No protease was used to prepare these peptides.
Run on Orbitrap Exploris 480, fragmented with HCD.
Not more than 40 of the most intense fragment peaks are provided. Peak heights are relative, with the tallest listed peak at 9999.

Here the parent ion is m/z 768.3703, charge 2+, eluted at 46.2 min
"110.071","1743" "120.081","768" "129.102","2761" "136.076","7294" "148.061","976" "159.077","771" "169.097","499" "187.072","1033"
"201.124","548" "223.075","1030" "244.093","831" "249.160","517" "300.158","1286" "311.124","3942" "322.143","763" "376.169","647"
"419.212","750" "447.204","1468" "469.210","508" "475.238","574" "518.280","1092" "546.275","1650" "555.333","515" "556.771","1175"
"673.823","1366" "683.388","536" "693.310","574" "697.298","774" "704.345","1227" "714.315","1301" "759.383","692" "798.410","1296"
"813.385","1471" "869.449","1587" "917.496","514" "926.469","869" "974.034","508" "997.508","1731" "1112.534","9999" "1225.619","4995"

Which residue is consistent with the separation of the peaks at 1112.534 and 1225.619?
Taking the difference yields 113.085, in agreement with leucine or isoleucine (L/I), residue mass 113.084.

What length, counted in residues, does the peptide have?
The peptide is 13 residues long.

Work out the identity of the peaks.
y1 (148.061), y2 (311.124), b2 (187.072), b3 (300.158), b6 (683.388), b7 (798.410), b8 (869.449), b9 (997.508), b10 (1112.534), b10 2+ (556.771), b11 (1225.619), a2 (159.077), int QD (244.093), imm Y (136.076)

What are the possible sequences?
DALVRQDAQDLYE
Est. probability: 99%

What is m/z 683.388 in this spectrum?
m/z 683.388: b6, the first 6 residues (DALVRQ), charge 1+.

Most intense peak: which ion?
The m/z 1112.534 peak is b10, meaning the first 10 residues (DALVRQDAQD), charge 1+.